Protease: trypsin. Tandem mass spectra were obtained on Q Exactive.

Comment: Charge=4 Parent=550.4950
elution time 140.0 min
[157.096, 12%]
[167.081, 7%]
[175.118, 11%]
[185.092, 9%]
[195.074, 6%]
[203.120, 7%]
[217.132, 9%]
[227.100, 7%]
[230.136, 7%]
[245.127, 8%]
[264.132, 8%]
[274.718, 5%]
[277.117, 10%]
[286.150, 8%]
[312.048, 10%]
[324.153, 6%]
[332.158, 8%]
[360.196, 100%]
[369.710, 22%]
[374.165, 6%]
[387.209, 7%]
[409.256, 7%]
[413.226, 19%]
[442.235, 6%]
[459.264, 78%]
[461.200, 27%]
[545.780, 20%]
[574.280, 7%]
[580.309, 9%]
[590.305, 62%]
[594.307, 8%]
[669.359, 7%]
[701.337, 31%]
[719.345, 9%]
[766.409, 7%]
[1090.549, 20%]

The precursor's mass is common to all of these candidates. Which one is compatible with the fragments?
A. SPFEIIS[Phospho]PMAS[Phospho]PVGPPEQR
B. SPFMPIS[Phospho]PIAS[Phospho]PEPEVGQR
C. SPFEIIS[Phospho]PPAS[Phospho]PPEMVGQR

Result: C, SPFEIIS[Phospho]PPAS[Phospho]PPEMVGQR. b and y ions with a match: 5 for A, 6 for B and 10 for C.

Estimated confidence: 0.99
Ions assigned: 360.196 y3, 459.264 y4, 590.305 y5, 701.337 y6-H2O, 461.200 b4, 157.096 a2, 175.118 y1, 277.117 int FE, 719.345 y6, 185.092 b2, 217.132 int PF-CO, 286.150 y2-NH3, 332.158 b3, 245.127 int PF, 574.280 b5, 669.359 b6-H2O, 167.081 b2-H2O, 227.100 int PE, 230.136 y4(2+), 442.235 y4-NH3, 324.153 int PPE